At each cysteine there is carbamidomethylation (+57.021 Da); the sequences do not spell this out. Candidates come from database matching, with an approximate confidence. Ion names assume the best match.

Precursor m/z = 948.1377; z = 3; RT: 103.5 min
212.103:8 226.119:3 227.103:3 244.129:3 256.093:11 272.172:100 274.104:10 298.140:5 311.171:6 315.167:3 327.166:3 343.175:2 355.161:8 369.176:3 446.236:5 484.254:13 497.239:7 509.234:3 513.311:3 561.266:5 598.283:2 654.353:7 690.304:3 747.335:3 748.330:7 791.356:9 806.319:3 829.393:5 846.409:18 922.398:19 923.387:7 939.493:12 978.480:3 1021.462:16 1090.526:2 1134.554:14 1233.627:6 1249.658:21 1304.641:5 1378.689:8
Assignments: 272.172 is y2+; 1249.658 is y12+; 846.409 is b9+; 484.254 is y4+; 939.493 is y9+; 212.103 is internal PN; 1378.689 is y13+; 748.330 is internal PFCTIE; 497.239 is b6-NH3+; 654.353 is y6+; 311.171 is internal PNV; 829.393 is b9-NH3+; 227.103 is internal EP; 244.129 is b3+; 226.119 is b3-H2O+; 315.167 is b4+; 1090.526 is b11+
Rank 1: TAAAQAANFPFCTIEPNVGEVAVPDPR
Confidence: 0.90
Alternatives: nothing close
Mods: only the fixed ones; Calculated monoisotopic mass: 2841.3756 Da; Backbone bonds with an ion: 10 of 26; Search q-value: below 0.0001; Source protein: Ribosome-binding ATPase YchF (ychF, A1AYV4); Position in protein: 25-51; Taxon: Paracoccus denitrificans; Observed mass: 2841.391 Da; Residues the ladder does not order: T1-A3, Q5-F9, P10-F11, C12-I14, P16-V18, G19-V21, A22-V23, P24-D25, P26-R27

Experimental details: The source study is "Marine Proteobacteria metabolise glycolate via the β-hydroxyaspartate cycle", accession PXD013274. Species: Paracoccus denitrificans PD1222. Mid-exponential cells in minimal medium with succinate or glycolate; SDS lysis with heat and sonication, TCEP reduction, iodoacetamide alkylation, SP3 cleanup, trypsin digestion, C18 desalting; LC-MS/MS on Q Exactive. Recorded for this sample: strain: PD1222; material: cells; time: mid-exponential phase; extract: SDS lysate, tryptic peptides (SP3). Proteolysis: trypsin. Which instrument? Q Exactive.